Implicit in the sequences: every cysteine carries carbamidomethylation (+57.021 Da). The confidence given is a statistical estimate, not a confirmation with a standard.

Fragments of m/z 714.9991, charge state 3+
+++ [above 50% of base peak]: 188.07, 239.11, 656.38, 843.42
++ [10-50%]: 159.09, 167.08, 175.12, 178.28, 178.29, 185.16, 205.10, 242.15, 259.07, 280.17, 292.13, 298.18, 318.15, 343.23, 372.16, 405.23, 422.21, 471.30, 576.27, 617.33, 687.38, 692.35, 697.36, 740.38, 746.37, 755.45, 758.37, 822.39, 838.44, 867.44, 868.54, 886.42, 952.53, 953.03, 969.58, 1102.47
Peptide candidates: {"[Gln->pyro-Glu]-QM[Oxidation]LQEMGREPTPEELAER": 0.99}
Backbone bonds with an ion: 9 of 17; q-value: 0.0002; Source protein: RNA polymerase sigma factor RpoD (rpoD, P00579); Order taken from the database: Q1-M2, E5-M6, G7-E9, P10-T11, E14-E17
Fragment matches: 175.12 y1 +R, 617.33 y5, 746.37 y6 +E, 843.42 y7 +P, 422.21 y7++, 692.35 y12++, 822.39 y14++ +EM, 886.42 y15++ +Q, 259.07 b2 +[Gln->pyro-Glu]-QM[Oxidation], 372.16 b3 +L, 1102.47 b9

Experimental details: In terms of species, the sample is from Escherichia coli. Sample details: run type: fraction series; strain: K12; material: affinity pull-down eluate from cell lysate; genotype: SPA-tagged nusG; treatment: anti-FLAG pull-down, bait NusG; extract: sulfo-SDA crosslinked tryptic peptides, peptide size exclusion fraction; fraction: SEC fraction 08. The protease used was trypsin. The mass spectrometer used for acquisition was Orbitrap Fusion Lumos.